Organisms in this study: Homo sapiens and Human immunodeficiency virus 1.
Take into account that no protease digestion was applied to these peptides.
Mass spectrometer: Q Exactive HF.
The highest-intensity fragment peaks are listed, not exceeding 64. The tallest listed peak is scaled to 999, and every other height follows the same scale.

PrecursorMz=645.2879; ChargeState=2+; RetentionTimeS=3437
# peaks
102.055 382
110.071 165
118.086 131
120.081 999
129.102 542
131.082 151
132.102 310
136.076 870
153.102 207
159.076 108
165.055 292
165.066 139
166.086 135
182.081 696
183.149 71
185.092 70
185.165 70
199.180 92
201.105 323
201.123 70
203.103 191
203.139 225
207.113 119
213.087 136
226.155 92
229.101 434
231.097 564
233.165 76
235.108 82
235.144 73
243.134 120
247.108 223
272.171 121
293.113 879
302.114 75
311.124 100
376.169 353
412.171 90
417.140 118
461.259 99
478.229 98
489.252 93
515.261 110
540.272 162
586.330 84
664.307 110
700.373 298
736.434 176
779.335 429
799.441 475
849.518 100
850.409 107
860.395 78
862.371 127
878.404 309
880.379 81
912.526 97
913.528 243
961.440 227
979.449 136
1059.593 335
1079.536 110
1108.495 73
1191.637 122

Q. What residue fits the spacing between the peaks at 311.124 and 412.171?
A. The difference is 101.047, which corresponds to threonine (T), residue mass 101.048.

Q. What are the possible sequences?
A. FSKDWDVTEY [very strong, 99%]

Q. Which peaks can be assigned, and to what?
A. 102.055: E immonium | 120.081: F immonium | 136.076: Y immonium | 182.081: y1 | 207.113: a2 | 235.108: b2 | 293.113: y2-18 | 311.124: y2 | 412.171: y3 | 417.140: int(DWD) | 478.229: b4 | 664.307: b5 | 779.335: b6 | 850.409: a7 | 860.395: b7-18 | 878.404: b7 | 961.440: b8-18 | 979.449: b8 | 1108.495: b9